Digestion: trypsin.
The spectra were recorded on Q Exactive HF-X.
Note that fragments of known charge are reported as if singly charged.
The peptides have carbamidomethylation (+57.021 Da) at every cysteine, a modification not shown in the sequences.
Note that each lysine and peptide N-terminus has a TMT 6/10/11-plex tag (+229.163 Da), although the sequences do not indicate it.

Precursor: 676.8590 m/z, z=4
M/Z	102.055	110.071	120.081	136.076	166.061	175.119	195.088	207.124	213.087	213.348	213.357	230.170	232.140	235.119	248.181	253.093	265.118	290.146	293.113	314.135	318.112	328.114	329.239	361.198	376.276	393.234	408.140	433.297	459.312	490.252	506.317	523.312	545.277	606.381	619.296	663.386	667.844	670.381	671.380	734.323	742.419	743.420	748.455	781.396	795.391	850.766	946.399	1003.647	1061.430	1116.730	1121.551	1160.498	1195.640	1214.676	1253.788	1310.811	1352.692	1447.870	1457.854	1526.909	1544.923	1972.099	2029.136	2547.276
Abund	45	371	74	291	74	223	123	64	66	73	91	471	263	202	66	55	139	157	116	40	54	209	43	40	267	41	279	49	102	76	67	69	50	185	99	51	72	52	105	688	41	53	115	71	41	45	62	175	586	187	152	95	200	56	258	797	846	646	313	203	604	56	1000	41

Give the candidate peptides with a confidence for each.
{"MEEDPDDVPHGHITSLAVKR": "almost certain, 99%"}

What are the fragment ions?
ion	m/z
Imm-E	102.055
Imm-H	110.071
y1	175.119
internal-HG	195.088
internal-PH-CO	207.124
internal-DP	213.087
tag ion	230.170
internal-PH	235.119
internal-DPD	328.114
b2	490.252
b3	619.296
b4	734.323
b6	946.399
y7	1003.647
b7	1061.430
y8	1116.730
b8	1160.498
y9	1253.788
y10	1310.811
y11	1447.870
y12-H2O	1526.909
y12	1544.923

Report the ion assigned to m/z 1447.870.
m/z 1447.870 is due to y11, that is, the last 11 residues (HGHITSLAVKR), charge 1+.

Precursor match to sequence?
Error +0.5 ppm vs. calculated m/z 676.8587.